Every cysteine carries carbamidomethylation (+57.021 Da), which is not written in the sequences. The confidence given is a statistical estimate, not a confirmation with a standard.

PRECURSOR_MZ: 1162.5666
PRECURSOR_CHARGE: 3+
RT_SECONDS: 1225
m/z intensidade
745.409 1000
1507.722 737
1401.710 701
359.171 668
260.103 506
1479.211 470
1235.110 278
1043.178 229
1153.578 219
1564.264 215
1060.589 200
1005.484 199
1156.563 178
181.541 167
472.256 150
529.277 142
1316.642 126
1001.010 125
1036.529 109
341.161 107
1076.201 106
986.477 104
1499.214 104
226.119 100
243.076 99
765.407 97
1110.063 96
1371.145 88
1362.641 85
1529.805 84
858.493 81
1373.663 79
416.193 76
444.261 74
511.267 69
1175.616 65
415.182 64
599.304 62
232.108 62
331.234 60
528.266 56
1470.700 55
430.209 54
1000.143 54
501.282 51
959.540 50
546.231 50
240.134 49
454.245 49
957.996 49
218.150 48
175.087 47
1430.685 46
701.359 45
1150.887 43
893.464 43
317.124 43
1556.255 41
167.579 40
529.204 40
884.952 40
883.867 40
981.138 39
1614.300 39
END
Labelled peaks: 218.15: y2, 331.23: y3, 745.41: y7, 858.49: y8, 959.54: y9, 1060.59: y10, 1175.62: y11, 1401.71: y13, 701.36: y13^2, 1529.81: y14, 765.41: y14^2, 893.46: y16^2, 1001.01: y18^2, 1036.53: y19^2, 1110.06: y20^2, 1153.58: y21^2, 1235.11: y22^2, 1316.64: y23^2, 1373.66: y24^2, 1430.69: y25^2, 1479.21: y26^2, 1507.72: y27^2, 1564.26: y28^2, 1043.18: y28^3, 1076.20: y29^3, 260.10: b2, 359.17: b3, 472.26: b4, 529.28: b5, 1371.15: b24^2, 884.95: y16-NH3^2, 1470.70: y26-NH3^2, 1499.21: y27-NH3^2, 341.16: b3-H2O, 454.25: b4-H2O, 511.27: b5-H2O, 1362.64: b24-NH3^2, 232.11: a2, 444.26: a4, 501.28: a5, 1156.56: parent-H2O^3, 415.18: internal-PSTE, 528.27: internal-PSTEL, 599.30: internal-PSTELA
Putative peptide: GW(ox)VLGPNNYYSFASQQQKPEDTTIPSTELAK
Certainty: favoured
Other possibilities: none

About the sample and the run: Sample source (organism): Homo sapiens. Cleavage enzyme: trypsin. Mass spectrometer: Orbitrap Eclipse.